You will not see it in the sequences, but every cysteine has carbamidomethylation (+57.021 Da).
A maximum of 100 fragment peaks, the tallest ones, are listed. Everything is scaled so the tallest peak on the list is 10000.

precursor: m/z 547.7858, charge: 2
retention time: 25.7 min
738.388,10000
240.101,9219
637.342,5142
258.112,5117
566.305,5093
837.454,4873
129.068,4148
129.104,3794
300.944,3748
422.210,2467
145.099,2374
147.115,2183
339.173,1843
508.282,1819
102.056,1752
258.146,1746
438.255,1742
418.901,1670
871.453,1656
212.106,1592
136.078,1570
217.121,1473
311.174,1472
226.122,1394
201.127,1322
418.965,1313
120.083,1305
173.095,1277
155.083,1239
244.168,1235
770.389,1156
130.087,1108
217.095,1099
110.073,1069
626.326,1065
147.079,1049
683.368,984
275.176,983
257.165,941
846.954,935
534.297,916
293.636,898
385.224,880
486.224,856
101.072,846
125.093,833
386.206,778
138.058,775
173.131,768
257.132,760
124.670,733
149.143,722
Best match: EQVTAYQQK
Confidence in the match: almost certain
Modifications: none
Elemental formula: C47H75N13O17
Precursor error: +15.2 ppm
Bonds covered: 6 of 8
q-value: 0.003
Measured neutral mass: 1093.557 Da
Order taken from the database: E1-Q2, Y6-Q7
Fragment matches:
y(6)	738.388
b(2)-H2O	240.101
y(5)	637.342
b(2)	258.112
y(4)	566.305
y(7)	837.454
y(1)-H2O	129.104
TA-CO internal	145.099
y(1)	147.115
b(3)-H2O	339.173
a(1)	102.056
y(2)-NH3	258.146
Imm-Y	136.078
VT internal	201.127
TA internal	173.095
TA-H2O internal	155.083
y(1)-NH3	130.087
y(2)	275.176
y(2)-H2O	257.165
y(3)-H2O	385.224
Imm-Q	101.072
y(3)-NH3	386.206
VT-CO internal	173.131

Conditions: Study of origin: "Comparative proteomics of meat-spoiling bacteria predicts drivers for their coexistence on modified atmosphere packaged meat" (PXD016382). Proteins were digested with trypsin. Acquisition: HCD on Q Exactive HF-X.